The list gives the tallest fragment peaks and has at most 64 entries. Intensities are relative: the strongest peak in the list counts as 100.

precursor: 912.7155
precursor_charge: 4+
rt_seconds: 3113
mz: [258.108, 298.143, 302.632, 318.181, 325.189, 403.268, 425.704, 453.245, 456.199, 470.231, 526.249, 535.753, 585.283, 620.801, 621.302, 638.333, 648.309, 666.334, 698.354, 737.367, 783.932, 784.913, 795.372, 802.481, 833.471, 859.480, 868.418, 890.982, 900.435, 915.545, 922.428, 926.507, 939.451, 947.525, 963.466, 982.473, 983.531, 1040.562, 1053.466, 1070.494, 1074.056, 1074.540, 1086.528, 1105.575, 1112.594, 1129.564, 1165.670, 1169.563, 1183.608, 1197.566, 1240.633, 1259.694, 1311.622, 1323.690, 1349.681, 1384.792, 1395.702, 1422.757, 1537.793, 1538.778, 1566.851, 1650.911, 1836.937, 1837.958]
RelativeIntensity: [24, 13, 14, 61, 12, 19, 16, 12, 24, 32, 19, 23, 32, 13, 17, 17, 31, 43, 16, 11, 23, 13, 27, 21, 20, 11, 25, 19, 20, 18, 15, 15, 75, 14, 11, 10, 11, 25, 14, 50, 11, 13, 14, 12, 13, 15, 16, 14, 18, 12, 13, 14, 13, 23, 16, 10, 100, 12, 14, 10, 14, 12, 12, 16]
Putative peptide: NPLQNATEAMVAAQEWLDVPLLIRPEEM[+15.9949]IDPK
Confidence: good
Competing matches: none in contention
Modified residues: oxidation on M28 | Formula: C161H259N41O51S2 | Precursor error: -1.3 ppm | Backbone bonds with an ion: 13 of 31 | Protein match: Filamin (EmuJ_000859700, A0A068YFL8) | Residues whose order the peaks leave open: N1-L3, N5-A6, T7-E8, Q14-E15, P20-K32
Marked peaks:
ion	m/z
y13+	1566.851
y13++	783.932
y14++ +V	833.471
y15++ +D	890.982
y16++ +L	947.525
y17++ +W	1040.562
b3+ +NPL	325.189
b4+ +Q	453.245
b6+ +NA	638.333
b8+ +TE	868.418
b9+ +A	939.451
b10+ +M	1070.494
b11+ +V	1169.563
b13+ +AA	1311.622
b6-NH3+	621.302
b9-NH3+	922.428
b10-NH3+	1053.466

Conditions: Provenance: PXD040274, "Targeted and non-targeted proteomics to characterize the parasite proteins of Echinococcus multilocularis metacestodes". The sample was obtained from Echinococcus multilocularis. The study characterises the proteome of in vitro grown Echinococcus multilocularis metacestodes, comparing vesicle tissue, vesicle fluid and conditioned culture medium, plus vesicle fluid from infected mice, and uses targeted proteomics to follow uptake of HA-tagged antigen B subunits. The sample: material: metacestode vesicle tissue; method: nanoLC C18, Q Exactive, data-dependent label-free. The proteins underwent trypsin digestion. Fragmented using HCD.